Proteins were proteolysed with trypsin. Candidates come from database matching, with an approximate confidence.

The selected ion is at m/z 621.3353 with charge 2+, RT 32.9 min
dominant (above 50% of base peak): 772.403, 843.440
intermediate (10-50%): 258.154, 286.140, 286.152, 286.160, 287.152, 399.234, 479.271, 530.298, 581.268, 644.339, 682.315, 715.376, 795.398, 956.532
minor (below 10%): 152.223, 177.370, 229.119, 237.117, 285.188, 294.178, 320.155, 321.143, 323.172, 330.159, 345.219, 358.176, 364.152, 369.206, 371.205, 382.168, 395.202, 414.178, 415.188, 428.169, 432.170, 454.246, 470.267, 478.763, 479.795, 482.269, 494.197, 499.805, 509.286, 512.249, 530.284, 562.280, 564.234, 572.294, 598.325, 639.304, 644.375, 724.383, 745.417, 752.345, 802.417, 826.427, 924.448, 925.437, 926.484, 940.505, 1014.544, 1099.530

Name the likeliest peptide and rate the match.
VWIAGANGQIGR
Estimated confidence: 99%

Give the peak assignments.
258.154 a2, 286.152 b2, 345.219 y3, 371.205 int WIA, 399.234 b3, 470.267 b4, 478.763 y10++, 509.286 b5-H2O, 530.298 y5, 598.325 b6, 644.339 y6, 715.376 y7, 772.403 y8, 843.440 y9